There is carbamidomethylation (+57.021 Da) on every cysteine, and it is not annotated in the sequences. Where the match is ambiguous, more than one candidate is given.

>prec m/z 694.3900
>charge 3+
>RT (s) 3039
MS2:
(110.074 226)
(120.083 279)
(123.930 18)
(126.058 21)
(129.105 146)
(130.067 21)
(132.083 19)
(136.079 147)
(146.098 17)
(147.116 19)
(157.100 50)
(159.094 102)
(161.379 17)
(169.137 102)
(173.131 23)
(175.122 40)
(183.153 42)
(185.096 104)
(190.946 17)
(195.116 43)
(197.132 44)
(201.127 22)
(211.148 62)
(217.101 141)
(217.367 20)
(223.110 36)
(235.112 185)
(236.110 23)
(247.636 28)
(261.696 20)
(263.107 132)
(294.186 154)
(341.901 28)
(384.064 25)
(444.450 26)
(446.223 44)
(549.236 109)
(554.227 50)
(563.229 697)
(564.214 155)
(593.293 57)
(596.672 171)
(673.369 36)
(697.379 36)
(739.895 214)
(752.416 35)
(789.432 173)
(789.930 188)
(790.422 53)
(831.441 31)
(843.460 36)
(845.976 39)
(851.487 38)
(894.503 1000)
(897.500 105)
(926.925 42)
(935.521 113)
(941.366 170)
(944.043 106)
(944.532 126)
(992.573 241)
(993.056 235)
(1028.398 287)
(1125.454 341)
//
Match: PPVPLVSNWRPPQPINNR (90%)
Mods: none
Theoretical neutral mass: 2080.1330 Da
Error: +7.3 ppm
Backbone bonds with an ion: 8 of 17
Protein's organism: Homo sapiens
Measured neutral mass: 2080.148 Da
Fragment ions: 894.503 y15++, 992.573 y17++, 739.895 y12++, 789.930 y13++ isotope, 789.432 y13++, 596.672 y15+++, 294.186 b3, 935.521 y8, 944.043 y16++, 159.094 immonium W, 195.116 b2, 175.122 y1, 845.976 y14++, 697.379 int PLVSNW

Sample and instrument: Material from Homo sapiens was analysed. Method used for fragmentation: HCD.